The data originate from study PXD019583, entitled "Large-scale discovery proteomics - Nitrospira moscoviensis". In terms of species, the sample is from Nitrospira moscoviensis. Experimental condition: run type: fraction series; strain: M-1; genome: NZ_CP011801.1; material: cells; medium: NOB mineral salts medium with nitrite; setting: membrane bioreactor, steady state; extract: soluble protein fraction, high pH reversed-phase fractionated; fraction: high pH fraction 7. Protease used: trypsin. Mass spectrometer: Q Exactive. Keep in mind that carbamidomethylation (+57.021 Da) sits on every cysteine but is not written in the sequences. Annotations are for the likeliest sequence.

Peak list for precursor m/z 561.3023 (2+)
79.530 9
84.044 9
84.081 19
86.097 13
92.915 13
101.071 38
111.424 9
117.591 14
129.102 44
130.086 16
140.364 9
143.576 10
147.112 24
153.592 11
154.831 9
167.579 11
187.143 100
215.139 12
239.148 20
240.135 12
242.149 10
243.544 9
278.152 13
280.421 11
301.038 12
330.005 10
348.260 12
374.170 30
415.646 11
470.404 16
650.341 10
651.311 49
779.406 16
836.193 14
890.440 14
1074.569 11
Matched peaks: y1 +K (147.112); y2 +M (278.152); y5 +PFE (651.311); y6 +K (779.406); b2 +TL (215.139); y1-H2O (129.102); y1-NH3 (130.086); y7-NH3 (890.440); a2 (187.143); internal PFE (374.170); imm(E-H2O) (84.044); imm(K-NH3) (84.081); imm(L/I) (86.097); imm(Q) (101.071)
Rank 1: TLQKPFEMK (high)
PTMs: none
Calculated monoisotopic mass: 1120.5951 Da
Mass error: -4.5 ppm
Share of listed intensity explained: 61%
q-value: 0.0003
Observed mass: 1120.590 Da